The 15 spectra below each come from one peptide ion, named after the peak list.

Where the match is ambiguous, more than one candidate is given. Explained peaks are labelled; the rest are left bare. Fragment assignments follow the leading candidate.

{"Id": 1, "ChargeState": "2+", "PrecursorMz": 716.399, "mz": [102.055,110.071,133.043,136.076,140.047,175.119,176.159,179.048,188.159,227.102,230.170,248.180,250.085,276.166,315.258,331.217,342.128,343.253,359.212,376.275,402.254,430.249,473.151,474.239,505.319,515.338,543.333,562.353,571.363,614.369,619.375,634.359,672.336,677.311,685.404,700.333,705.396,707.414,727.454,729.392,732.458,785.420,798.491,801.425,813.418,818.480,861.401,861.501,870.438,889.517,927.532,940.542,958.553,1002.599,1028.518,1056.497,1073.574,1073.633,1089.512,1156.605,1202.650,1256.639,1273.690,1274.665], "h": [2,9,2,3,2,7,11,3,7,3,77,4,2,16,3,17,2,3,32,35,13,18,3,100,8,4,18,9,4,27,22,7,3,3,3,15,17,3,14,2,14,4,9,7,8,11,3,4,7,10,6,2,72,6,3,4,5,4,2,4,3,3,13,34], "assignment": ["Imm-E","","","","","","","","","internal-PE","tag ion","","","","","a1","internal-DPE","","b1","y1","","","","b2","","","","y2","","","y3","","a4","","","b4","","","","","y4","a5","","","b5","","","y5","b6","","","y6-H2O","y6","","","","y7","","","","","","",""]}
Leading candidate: [TMT6plex]-EDPELGWK[TMT6plex] (0.99)
Modified residues: a TMT 6/10/11-plex tag on the N-terminus and a TMT 6/10/11-plex tag on K8
Monoisotopic mass: 1430.7811 Da
Protein: Steroid 5-alpha reductase C-terminal domain-containing protein (NEMVEDRAFT_v1g182482, A7RVP1)
Neutral mass: 1430.783 Da

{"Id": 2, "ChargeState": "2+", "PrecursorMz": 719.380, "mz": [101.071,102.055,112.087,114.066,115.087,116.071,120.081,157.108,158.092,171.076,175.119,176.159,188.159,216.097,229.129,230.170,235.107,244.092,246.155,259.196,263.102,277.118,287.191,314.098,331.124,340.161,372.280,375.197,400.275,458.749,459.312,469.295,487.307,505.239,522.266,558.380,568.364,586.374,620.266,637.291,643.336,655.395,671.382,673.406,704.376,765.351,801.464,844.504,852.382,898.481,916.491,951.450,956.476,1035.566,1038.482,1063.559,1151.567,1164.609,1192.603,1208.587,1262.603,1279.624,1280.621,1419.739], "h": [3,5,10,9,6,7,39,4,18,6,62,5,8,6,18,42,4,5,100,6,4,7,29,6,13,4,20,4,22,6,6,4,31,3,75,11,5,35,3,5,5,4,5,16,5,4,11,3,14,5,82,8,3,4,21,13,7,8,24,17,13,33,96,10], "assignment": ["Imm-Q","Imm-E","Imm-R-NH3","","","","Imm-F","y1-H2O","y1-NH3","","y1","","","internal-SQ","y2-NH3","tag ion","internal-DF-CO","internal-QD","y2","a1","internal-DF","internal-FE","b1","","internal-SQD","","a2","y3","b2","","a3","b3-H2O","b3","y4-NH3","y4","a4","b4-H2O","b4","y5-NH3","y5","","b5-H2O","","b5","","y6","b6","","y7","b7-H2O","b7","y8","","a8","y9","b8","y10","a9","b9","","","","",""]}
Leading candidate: [TMT6plex]-GLSVSQDFEAR (0.99)
Modified residues: a TMT 6/10/11-plex tag on the N-terminus
Monoisotopic mass: 1436.7462 Da
Protein: Metaxin 2 (NEMVEDRAFT_v1g126254, A7SPN8)
Neutral mass: 1436.745 Da

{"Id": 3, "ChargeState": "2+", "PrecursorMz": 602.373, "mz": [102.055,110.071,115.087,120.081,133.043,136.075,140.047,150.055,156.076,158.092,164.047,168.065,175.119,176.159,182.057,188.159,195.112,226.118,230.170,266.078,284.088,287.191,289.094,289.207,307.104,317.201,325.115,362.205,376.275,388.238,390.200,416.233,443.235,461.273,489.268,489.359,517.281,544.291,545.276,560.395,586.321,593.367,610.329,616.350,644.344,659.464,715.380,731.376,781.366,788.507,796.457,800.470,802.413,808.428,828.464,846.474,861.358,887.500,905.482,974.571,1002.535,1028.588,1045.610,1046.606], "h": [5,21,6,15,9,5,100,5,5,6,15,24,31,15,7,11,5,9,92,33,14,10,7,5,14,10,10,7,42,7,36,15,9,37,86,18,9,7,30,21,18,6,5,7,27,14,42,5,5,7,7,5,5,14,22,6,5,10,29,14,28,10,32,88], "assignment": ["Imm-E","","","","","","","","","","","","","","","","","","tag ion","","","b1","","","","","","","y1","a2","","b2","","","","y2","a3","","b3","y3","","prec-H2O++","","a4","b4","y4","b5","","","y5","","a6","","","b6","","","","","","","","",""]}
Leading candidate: [TMT6plex]-GEEVAIK[TMT6plex] (0.99)
Modified residues: a TMT 6/10/11-plex tag on the N-terminus and a TMT 6/10/11-plex tag on K7
Monoisotopic mass: 1202.7276 Da
Neutral mass: 1202.731 Da

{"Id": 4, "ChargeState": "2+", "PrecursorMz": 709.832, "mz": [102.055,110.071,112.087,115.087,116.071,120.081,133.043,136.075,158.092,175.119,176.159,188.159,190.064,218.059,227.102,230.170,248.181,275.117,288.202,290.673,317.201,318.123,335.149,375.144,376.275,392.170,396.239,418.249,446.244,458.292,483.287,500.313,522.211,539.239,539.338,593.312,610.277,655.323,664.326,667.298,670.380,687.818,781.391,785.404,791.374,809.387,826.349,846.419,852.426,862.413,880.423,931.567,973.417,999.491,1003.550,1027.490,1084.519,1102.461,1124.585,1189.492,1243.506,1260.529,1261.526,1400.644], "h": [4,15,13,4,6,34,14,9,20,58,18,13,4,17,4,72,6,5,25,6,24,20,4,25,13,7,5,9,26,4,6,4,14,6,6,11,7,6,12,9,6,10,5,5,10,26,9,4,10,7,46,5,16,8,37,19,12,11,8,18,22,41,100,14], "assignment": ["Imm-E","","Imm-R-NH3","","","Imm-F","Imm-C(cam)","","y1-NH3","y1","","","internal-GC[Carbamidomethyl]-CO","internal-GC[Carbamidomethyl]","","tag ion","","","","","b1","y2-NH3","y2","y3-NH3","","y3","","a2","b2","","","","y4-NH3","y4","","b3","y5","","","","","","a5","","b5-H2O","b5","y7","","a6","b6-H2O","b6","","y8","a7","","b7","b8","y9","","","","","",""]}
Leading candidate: [TMT6plex]-SEFDTAFGC[Carbamidomethyl]R (0.99)
Modified residues: a TMT 6/10/11-plex tag on the N-terminus and carbamidomethylation on C9
Monoisotopic mass: 1417.6499 Da
Protein: Collagen type IV alpha-3-binding protein (NEMVEDRAFT_v1g233609, A7SUD4)
Neutral mass: 1417.649 Da

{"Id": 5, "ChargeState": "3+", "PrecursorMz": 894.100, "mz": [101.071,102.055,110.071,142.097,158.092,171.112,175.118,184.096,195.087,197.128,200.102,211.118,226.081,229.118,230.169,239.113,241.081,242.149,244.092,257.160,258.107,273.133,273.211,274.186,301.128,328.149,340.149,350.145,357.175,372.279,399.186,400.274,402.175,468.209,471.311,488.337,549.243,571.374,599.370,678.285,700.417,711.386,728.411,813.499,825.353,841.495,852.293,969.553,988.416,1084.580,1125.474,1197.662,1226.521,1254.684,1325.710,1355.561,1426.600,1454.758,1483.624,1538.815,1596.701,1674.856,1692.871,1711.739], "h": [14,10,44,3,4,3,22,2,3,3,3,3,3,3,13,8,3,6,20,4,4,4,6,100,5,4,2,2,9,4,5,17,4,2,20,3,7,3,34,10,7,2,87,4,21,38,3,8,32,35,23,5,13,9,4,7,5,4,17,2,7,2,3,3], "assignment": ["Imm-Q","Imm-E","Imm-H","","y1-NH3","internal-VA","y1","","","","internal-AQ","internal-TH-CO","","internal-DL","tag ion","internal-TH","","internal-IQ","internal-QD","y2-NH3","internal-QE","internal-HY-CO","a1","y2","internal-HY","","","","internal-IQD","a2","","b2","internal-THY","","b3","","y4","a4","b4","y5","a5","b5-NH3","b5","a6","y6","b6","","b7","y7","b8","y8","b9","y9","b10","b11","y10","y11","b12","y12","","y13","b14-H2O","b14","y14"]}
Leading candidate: [TMT6plex]-AVAQEIQDLGAETHYFEC[Carbamidomethyl]DVR (0.99)
Modified residues: a TMT 6/10/11-plex tag on the N-terminus and carbamidomethylation on C18
Monoisotopic mass: 2679.2802 Da
Protein: Short-chain dehydrogenase/reductase 3 (NEMVEDRAFT_v1g104046, A7S4C5)
Neutral mass: 2679.278 Da

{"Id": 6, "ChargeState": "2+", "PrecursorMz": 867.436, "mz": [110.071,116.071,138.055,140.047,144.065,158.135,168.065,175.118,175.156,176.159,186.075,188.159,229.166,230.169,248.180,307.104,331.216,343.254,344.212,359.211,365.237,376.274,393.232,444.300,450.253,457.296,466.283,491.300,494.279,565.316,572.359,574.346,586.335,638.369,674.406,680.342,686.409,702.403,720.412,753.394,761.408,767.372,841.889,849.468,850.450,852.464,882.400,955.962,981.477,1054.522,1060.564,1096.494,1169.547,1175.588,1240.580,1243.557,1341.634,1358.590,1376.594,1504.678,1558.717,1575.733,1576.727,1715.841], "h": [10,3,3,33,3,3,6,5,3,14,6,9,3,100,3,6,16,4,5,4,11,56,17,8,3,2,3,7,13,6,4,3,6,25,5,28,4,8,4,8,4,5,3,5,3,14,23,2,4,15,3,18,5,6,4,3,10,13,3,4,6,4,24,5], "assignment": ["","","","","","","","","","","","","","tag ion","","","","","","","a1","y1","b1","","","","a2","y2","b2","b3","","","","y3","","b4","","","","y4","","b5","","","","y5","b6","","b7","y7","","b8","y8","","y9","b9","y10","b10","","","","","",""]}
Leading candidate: [TMT6plex]-YTADSDVDFDK[TMT6plex] (0.99)
Modified residues: a TMT 6/10/11-plex tag on the N-terminus and a TMT 6/10/11-plex tag on K11
Monoisotopic mass: 1732.8561 Da
Protein: Uncharacterized protein (NEMVEDRAFT_v1g243715, A7S9A7)
Neutral mass: 1732.857 Da

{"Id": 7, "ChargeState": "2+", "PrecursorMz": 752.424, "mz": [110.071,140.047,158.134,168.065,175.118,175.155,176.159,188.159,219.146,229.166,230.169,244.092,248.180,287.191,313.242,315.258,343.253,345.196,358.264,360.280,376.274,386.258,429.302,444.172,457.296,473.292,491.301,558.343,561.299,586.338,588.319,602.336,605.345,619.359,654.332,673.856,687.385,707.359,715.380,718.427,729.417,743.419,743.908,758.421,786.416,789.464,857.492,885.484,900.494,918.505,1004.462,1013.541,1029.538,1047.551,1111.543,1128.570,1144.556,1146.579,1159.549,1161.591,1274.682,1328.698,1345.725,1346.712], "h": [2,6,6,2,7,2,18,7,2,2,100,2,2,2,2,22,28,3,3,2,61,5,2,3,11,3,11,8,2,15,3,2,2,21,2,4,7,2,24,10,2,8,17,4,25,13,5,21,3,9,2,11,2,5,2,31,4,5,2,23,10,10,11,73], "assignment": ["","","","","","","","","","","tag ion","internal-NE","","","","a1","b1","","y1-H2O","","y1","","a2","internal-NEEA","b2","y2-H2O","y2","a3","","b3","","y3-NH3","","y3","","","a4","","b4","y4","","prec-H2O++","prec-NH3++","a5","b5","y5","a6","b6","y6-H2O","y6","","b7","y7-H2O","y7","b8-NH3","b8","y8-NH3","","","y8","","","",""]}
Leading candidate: [TMT6plex]-INEEAVQDK[TMT6plex] (0.99)
Modified residues: a TMT 6/10/11-plex tag on the N-terminus and a TMT 6/10/11-plex tag on K9
Monoisotopic mass: 1502.8346 Da
Protein: Guanylate-binding protein (NEMVEDRAFT_v1g200212, A7RPM0)
Neutral mass: 1502.833 Da

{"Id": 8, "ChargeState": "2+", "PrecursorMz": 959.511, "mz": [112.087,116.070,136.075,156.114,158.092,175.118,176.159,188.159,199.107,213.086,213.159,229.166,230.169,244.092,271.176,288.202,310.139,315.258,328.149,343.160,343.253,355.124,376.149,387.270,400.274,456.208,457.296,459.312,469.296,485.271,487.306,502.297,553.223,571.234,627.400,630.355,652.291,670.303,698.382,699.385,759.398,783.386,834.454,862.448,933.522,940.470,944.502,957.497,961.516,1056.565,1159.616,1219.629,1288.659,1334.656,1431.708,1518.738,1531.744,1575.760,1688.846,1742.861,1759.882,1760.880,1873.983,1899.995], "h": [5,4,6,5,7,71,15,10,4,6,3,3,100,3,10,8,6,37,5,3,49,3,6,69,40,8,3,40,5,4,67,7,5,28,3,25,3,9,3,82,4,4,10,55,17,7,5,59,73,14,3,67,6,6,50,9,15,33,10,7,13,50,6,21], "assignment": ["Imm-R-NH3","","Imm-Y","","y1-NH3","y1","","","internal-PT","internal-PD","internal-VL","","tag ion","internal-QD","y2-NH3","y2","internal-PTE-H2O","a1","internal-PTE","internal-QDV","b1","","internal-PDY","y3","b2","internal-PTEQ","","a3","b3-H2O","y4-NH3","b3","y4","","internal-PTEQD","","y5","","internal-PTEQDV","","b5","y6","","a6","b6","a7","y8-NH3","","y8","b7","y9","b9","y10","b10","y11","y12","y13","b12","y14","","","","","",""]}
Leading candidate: [TMT6plex]-LGSPDYVPTEQDVLR (0.99)
Modified residues: a TMT 6/10/11-plex tag on the N-terminus
Monoisotopic mass: 1917.0046 Da
Protein: Uncharacterized protein (NEMVEDRAFT_v1g177378, A7RG04)
Neutral mass: 1917.007 Da

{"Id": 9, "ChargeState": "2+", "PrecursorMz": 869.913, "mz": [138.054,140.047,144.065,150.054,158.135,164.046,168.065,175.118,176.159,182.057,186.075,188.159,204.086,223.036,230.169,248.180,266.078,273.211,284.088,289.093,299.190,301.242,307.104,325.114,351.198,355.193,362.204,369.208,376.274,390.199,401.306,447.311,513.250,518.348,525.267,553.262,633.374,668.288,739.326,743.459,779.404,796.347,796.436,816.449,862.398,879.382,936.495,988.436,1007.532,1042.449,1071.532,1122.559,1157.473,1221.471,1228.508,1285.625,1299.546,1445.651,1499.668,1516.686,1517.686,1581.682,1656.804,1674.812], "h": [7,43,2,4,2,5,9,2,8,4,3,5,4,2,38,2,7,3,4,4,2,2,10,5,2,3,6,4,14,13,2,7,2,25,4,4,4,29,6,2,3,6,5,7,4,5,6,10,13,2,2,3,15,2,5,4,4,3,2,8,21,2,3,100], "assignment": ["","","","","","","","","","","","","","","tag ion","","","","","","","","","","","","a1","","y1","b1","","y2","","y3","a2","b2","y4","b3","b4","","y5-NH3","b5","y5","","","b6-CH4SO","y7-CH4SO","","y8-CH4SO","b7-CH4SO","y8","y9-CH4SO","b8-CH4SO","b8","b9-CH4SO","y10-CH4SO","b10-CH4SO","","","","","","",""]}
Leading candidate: [TMT6plex]-C[Carbamidomethyl]YDAGM[Oxidation]YDAAK[TMT6plex] (0.99)
Modified residues: a TMT 6/10/11-plex tag on the N-terminus, carbamidomethylation on C1, oxidation on M6 and a TMT 6/10/11-plex tag on K11
Monoisotopic mass: 1737.8108 Da
Protein: Clathrin heavy chain (NEMVEDRAFT_v1g163153, A7RVC0)
Neutral mass: 1737.811 Da

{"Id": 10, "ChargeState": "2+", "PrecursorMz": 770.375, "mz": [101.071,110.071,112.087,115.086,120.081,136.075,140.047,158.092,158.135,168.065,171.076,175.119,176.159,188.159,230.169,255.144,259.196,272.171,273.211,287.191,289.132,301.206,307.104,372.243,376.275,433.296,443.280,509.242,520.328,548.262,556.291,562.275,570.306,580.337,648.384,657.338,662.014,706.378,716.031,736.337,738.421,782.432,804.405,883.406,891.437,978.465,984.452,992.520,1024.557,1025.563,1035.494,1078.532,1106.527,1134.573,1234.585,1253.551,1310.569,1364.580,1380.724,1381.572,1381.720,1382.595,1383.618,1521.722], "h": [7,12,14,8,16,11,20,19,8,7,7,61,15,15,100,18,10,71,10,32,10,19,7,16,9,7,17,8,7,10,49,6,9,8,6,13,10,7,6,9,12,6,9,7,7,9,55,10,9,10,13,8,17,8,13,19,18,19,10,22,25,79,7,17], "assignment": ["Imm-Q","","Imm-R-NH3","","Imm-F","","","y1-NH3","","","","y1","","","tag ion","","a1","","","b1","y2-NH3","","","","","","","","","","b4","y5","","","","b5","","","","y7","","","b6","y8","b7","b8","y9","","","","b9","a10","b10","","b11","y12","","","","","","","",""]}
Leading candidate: [TMT6plex]-GPGDTFSSGAQMR (0.99)
Modified residues: a TMT 6/10/11-plex tag on the N-terminus
Monoisotopic mass: 1538.7350 Da
Protein: CUB domain-containing protein (NEMVEDRAFT_v1g103168, A7S3E6)
Neutral mass: 1538.735 Da

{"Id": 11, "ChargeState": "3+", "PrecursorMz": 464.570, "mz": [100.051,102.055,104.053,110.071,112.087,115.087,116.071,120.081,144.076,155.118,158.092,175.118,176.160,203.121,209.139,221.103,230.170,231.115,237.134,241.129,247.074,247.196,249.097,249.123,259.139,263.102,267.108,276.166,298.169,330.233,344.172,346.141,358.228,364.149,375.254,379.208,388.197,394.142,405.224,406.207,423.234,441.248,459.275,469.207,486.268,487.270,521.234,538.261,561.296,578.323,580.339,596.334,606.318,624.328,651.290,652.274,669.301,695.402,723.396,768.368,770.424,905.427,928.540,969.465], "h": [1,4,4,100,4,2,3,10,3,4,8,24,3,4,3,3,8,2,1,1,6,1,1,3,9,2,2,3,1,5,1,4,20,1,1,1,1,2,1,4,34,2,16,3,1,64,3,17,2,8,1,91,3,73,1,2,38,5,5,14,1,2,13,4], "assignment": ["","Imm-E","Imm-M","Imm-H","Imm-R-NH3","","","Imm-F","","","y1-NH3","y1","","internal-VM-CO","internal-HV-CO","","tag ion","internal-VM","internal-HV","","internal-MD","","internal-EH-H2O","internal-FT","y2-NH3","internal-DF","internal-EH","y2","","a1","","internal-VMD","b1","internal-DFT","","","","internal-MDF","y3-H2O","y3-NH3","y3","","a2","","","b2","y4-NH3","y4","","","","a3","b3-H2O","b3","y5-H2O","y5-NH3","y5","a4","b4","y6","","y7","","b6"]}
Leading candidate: [TMT6plex]-QEHVMDFTR (0.99)
Modified residues: a TMT 6/10/11-plex tag on the N-terminus
Monoisotopic mass: 1390.6866 Da
Protein: Dynein heavy chain, cytoplasmic (NEMVEDRAFT_v1g241316, A7RXA1)
Neutral mass: 1390.688 Da

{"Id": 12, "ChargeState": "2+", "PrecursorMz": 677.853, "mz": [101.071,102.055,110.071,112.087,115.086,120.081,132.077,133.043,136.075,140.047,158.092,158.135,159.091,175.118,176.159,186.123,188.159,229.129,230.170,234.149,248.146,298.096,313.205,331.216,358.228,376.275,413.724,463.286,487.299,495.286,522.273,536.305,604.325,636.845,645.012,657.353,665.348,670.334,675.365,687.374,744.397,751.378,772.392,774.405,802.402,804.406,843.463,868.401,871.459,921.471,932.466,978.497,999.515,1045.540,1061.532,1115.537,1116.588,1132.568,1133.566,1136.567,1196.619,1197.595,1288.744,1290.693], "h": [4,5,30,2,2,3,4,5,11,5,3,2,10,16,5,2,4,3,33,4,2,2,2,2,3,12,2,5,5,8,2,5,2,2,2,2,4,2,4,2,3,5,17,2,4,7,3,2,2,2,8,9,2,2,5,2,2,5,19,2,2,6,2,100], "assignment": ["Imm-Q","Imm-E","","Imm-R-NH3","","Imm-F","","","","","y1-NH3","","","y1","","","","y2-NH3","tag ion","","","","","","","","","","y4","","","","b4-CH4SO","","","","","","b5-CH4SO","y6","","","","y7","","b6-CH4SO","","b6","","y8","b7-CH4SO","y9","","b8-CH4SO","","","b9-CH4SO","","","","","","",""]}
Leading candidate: [TMT6plex]-M[Oxidation]GFSAEQIAR (0.90)
Modified residues: a TMT 6/10/11-plex tag on the N-terminus and oxidation on M1
Monoisotopic mass: 1353.6914 Da
Protein: Magnesium transporter protein 1 (NEMVEDRAFT_v1g207418, A7S666)
Neutral mass: 1353.691 Da

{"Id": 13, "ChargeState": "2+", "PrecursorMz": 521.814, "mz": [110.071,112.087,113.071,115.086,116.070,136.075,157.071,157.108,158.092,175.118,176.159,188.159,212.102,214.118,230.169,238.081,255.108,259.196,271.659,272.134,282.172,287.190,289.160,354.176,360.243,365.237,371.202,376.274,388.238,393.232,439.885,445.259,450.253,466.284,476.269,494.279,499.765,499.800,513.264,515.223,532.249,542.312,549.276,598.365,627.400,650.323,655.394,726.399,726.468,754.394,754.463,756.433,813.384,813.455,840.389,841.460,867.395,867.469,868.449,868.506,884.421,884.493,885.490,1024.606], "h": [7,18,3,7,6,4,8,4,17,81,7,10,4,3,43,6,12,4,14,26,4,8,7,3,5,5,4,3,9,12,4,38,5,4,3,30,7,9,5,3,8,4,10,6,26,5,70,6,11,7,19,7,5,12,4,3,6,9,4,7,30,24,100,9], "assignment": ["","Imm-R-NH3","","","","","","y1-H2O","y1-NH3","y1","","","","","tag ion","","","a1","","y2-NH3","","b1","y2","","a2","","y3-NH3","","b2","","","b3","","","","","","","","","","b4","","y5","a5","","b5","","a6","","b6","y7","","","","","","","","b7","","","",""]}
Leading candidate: [TMT6plex]-GTGPLVNR (0.99)
Modified residues: a TMT 6/10/11-plex tag on the N-terminus
Monoisotopic mass: 1041.6134 Da
Protein: Uncharacterized protein (NEMVEDRAFT_v1g78945, A7RES5)
Neutral mass: 1041.613 Da

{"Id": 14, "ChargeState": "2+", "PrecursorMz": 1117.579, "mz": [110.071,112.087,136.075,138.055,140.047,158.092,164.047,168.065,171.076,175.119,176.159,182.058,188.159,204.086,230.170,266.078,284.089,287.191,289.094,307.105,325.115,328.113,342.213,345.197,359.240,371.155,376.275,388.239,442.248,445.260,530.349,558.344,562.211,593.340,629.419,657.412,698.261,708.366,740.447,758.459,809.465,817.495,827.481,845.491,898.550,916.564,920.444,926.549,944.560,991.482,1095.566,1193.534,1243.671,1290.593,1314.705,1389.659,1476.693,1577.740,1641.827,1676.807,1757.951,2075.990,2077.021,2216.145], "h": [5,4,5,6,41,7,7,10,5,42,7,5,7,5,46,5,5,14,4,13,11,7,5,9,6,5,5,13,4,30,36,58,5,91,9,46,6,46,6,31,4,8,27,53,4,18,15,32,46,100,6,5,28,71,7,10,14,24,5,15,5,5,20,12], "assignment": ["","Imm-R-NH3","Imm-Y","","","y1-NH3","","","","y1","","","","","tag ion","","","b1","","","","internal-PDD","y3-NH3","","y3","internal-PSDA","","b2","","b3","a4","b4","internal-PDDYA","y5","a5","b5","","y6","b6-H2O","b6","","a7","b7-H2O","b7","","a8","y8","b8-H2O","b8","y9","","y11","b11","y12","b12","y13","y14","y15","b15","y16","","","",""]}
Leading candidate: [TMT6plex]-GTGIVTSVPSDAPDDYAALR (0.99)
Modified residues: a TMT 6/10/11-plex tag on the N-terminus
Monoisotopic mass: 2233.1429 Da
Protein: leucine--tRNA ligase (NEMVEDRAFT_v1g107058, A7S766)
Neutral mass: 2233.143 Da

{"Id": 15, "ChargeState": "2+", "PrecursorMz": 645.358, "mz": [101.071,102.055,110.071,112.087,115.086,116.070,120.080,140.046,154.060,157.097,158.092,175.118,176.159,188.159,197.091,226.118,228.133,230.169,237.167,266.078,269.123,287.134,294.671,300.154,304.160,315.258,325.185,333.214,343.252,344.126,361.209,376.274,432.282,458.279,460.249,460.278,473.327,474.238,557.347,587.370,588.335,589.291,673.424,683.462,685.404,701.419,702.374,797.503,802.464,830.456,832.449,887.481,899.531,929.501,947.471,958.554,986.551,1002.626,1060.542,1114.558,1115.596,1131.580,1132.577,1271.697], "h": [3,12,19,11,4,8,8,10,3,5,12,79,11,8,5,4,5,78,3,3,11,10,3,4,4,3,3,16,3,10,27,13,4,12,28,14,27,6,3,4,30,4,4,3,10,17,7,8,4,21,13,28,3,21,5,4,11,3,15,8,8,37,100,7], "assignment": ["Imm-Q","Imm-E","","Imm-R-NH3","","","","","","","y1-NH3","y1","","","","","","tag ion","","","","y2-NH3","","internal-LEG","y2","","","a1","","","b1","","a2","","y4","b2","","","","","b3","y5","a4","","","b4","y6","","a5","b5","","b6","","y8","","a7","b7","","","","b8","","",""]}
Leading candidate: [TMT6plex]-MVQLEGVER (0.99)
Modified residues: a TMT 6/10/11-plex tag on the N-terminus
Monoisotopic mass: 1288.7012 Da
Protein: La-related protein 6 (NEMVEDRAFT_v1g240405, A7RSK2)
Neutral mass: 1288.701 Da

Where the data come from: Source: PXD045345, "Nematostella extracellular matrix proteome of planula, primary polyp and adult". Organism(s): Nematostella vectensis. The proteins were cleaved with trypsin. Instrument: Q Exactive.